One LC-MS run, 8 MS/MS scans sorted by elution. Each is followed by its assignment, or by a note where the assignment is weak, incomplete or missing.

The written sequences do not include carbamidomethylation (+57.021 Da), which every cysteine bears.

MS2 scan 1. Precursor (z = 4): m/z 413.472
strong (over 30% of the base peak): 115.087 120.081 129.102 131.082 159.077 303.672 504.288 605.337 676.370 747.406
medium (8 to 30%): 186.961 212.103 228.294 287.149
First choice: FRVQGSASAAATGGSKR
Assignment confidence: 0.90
Could also be: none
Calculated monoisotopic mass: 1649.8598 Da
Taxon: Caulobacter vibrioides
Order not fixed by the main ion series: F1-A9, G13-R17
Peak assignments:
* 120.081 = immonium F
* 131.082 = internal SA-CO
* 159.077 = internal SA
* 287.149 = b2-NH3
* 504.288 = y5
* 605.337 = y6
* 676.370 = y7
* 747.406 = y8

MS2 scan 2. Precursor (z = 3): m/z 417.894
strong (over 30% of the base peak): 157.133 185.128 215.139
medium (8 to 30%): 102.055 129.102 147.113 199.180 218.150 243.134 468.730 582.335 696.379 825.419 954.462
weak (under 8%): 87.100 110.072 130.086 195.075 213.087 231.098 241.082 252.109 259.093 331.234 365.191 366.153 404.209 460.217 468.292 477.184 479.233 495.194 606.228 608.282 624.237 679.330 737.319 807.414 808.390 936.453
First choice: ALIEENGGHIAK
Assignment confidence: 0.99
Could also be: none
Calculated monoisotopic mass: 1250.6619 Da
Taxon: Caulobacter vibrioides
Order not fixed by the main ion series: A1-L2
Peak assignments:
* 102.055 = immonium E
* 110.072 = immonium H
* 129.102 = y1-H2O
* 130.086 = y1-NH3
* 147.113 = y1
* 157.133 = a2
* 185.128 = b2
* 215.139 = internal IE-CO
* 218.150 = y2
* 231.098 = internal EE-CO
* 241.082 = internal EE-H2O
* 243.134 = internal IE
* 252.109 = internal GGH
* 259.093 = internal EE
* 331.234 = y3
* 365.191 = internal GGHI
* 366.153 = internal NGGH
* 404.209 = y8-H2O++
* 468.292 = y4
* 468.730 = y9-H2O++
* 582.335 = y6
* 696.379 = y7
* 807.414 = y8-H2O
* 808.390 = y8-NH3
* 825.419 = y8
* 936.453 = y9-H2O
* 954.462 = y9

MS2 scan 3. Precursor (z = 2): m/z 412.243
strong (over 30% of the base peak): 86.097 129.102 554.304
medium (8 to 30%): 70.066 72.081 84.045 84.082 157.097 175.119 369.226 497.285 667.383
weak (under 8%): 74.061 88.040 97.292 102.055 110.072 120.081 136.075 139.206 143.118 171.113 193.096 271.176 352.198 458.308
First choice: GVLGGAPPR
Assignment confidence: 0.99
Could also be: none
Calculated monoisotopic mass: 822.4712 Da
Taxon: Caulobacter vibrioides
Order not fixed by the main ion series: G1-V2, G5-A6
Peak assignments:
* 70.066 = immonium P
* 72.081 = immonium V
* 86.097 = immonium L/I
* 129.102 = a2
* 143.118 = internal LG-CO
* 157.097 = b2
* 171.113 = internal LG
* 175.119 = y1
* 352.198 = y3-NH3
* 369.226 = y3
* 497.285 = y5
* 554.304 = y6
* 667.383 = y7

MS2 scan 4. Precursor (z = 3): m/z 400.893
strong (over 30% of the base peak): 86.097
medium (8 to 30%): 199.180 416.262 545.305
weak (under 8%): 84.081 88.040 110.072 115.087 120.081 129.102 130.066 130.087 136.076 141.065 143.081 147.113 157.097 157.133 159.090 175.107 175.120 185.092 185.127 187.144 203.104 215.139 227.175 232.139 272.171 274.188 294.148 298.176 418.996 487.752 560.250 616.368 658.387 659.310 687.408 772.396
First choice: ILTTLVHEM[+15.9949]K
Assignment confidence: 0.99
Could also be: none
Calculated monoisotopic mass: 1199.6584 Da
Taxon: Caulobacter vibrioides
Order not fixed by the main ion series: H7-E8
Peak assignments:
* 84.081 = immonium K-NH3
* 86.097 = immonium L/I
* 110.072 = immonium H
* 129.102 = y1-H2O
* 130.087 = y1-NH3
* 147.113 = y1
* 175.107 = internal TT-CO
* 185.092 = internal TT-H2O
* 187.144 = internal LT-CO
* 199.180 = a2
* 203.104 = internal TT
* 215.139 = internal LT
* 227.175 = b2
* 294.148 = y2
* 487.752 = y8++
* 560.250 = y4
* 659.310 = y5
* 772.396 = y6

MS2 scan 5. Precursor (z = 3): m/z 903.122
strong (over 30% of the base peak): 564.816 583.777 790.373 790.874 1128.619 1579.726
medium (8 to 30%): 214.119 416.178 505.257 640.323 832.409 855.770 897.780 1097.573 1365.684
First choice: AAASDVKDAAHEIANDPDVKEAGTAIK
Assignment confidence: 0.60
Could also be: none
Peak assignments:
* 214.119 = b3
* 416.178 = b5
* 564.816 = y11++
* 583.777 = b12++
* 640.323 = b13++
* 790.373 = b16++
* 790.874 = b16++ isotope
* 855.770 = y25+++
* 1128.619 = y11
* 1579.726 = b16

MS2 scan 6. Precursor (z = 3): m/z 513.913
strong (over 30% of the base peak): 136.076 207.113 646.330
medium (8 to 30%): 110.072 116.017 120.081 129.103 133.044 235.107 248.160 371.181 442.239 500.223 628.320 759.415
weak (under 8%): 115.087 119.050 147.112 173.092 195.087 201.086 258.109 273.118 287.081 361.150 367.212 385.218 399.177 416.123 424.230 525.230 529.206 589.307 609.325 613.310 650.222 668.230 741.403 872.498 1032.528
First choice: YAEGSCLIGFGHTK
Assignment confidence: 0.99
Could also be: none
Calculated monoisotopic mass: 1538.7188 Da
Taxon: Caulobacter vibrioides
Order not fixed by the main ion series: Y1-A2, E3-S5
Peak assignments:
* 110.072 = immonium H
* 120.081 = immonium F
* 129.103 = y1-H2O
* 133.044 = immonium C(cam)
* 136.076 = immonium Y
* 147.112 = y1
* 173.092 = internal AE-CO
* 195.087 = internal GH
* 201.086 = internal AE
* 207.113 = a2
* 235.107 = b2
* 248.160 = y2
* 258.109 = internal AEG
* 367.212 = y3-H2O
* 385.218 = y3
* 399.177 = internal GFGH
* 424.230 = y4-H2O
* 442.239 = y4
* 589.307 = y5
* 628.320 = y6-H2O
* 646.330 = y6
* 650.222 = b6-H2O
* 668.230 = b6
* 741.403 = y7-H2O
* 759.415 = y7
* 872.498 = y8
* 1032.528 = y9

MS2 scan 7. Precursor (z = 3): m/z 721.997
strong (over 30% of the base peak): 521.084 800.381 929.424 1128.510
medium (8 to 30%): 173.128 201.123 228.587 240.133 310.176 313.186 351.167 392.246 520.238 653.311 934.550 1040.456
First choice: LSGMTGTASTEAQEFDDIYK
Assignment confidence: 0.90
Could also be: none
Calculated monoisotopic mass: 2162.9678 Da
Taxon: Caulobacter vibrioides
Order not fixed by the main ion series: L1-S2, G3-E11, A12-Q13, D16-I18, Y19-K20
Peak assignments:
* 173.128 = a2
* 201.123 = b2
* 240.133 = b3-H2O
* 310.176 = y2
* 520.238 = y8-H2O++
* 653.311 = y5
* 800.381 = y6
* 929.424 = y7
* 1040.456 = y8-NH3
* 1128.510 = y9

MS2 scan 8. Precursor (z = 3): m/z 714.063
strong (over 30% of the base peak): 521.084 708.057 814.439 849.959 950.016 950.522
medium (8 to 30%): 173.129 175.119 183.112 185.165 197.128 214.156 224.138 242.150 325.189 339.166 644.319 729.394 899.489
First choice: QLTVAGIVRPEDISSANTIR
Assignment confidence: 0.90
Could also be: none
Calculated monoisotopic mass: 2139.1648 Da
Taxon: Caulobacter vibrioides
Order not fixed by the main ion series: Q1-L2, G6-I7, V8-I19
Peak assignments:
* 175.119 = y1
* 214.156 = a2
* 224.138 = b2-H2O
* 242.150 = b2
* 325.189 = b3-H2O
* 708.057 = parent-H2O+++
* 729.394 = y13++
* 814.439 = y15++
* 849.959 = y16++
* 899.489 = y17++
* 950.016 = y18++
* 950.522 = y18++ isotope

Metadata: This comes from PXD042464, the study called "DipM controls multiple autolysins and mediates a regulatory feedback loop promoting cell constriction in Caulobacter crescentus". Sample species: Caulobacter vibrioides. Formaldehyde-crosslinked cells grown in M2G with xylose were lysed (French press, Triton X-100), anti-FLAG magnetic bead pull-down, on-bead trypsin digestion, C18 cleanup, LC-MS/MS on Q Exactive Plus. Conditions of this sample: strain: NA1000 derivative; material: cells; extract: anti-FLAG co-immunoprecipitation after formaldehyde crosslinking. Cleaved with trypsin. Spectra were recorded on Q Exactive Plus using HCD fragmentation.